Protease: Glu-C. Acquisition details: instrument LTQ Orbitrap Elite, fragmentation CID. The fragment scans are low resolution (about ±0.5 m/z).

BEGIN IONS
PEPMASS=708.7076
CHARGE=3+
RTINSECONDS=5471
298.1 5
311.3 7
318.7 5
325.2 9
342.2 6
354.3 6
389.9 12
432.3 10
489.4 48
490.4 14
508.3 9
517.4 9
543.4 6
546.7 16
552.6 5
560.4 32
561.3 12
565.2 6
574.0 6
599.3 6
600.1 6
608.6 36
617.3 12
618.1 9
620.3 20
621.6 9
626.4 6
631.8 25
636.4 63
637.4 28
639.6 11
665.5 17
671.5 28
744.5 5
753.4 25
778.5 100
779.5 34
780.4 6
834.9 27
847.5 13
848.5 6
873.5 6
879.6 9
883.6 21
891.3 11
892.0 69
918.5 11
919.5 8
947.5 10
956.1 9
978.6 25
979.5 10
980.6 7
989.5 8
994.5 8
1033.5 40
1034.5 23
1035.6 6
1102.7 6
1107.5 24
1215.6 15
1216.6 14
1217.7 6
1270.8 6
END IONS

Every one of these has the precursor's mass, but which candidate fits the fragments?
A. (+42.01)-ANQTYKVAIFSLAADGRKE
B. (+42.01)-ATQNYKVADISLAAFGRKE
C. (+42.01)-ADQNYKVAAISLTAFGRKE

(B)
The number of matched b and y ions is 8 for A, 21 for B and 7 for C.

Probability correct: 99%
Marked peaks: [(778.5, "y7"), (636.4, "y5"), (489.4, "y4"), (1033.5, "b9"), (608.6, "b11-H2O²⁺"), (779.5, "y7+i"), (637.4, "y5+i"), (671.5, "y18³⁺"), (834.9, "y15²⁺"), (978.6, "y9"), (753.4, "y14²⁺"), (1034.5, "b9+i"), (620.3, "b5"), (546.7, "y10²⁺"), (490.4, "y4+i"), (847.5, "b7"), (617.3, "b11²⁺ or b17³⁺"), (389.9, "y7²⁺"), (918.5, "b8"), (639.6, "y12²⁺"), (979.5, "y9+i"), (432.3, "y3"), (517.4, "b9²⁺"), (508.3, "b9-H2O²⁺"), (325.2, "b3-H2O"), (919.5, "b8+i"), (574.0, "b10²⁺"), (873.5, "y8-H2O"), (848.5, "b7+i"), (354.3, "y6²⁺"), (318.7, "y5²⁺")]